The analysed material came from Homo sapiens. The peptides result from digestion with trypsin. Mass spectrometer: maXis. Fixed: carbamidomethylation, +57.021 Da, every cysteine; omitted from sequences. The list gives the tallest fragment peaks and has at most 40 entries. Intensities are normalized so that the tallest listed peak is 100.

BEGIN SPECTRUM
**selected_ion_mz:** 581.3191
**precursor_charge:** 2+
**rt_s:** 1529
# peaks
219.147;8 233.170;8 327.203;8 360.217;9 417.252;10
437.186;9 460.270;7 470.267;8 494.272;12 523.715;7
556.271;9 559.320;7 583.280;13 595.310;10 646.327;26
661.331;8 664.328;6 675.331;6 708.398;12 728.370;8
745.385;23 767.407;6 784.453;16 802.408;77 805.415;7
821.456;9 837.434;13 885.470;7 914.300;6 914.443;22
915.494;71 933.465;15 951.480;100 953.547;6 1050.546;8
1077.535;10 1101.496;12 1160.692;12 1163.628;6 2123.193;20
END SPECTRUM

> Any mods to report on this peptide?
No, there is none to report.

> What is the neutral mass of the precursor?
1160.624 Da, found by subtracting 1.00728 from the m/z and multiplying the difference by 2.

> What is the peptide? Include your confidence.
VFIGVNDLER
Match confidence: almost certain, 99%

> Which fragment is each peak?
219.147: a2 | 417.252: b4 | 728.370: b7-NH3 | 745.385: b7 | 802.408: y7 | 915.494: y8

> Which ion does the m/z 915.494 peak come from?
Ion y8 is the peak at m/z 915.494: the last 8 residues (IGVNDLER), charge 1+.

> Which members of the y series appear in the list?
y7 and y8.

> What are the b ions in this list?
b4 and b7.

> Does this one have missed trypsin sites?
Missed cleavages: none.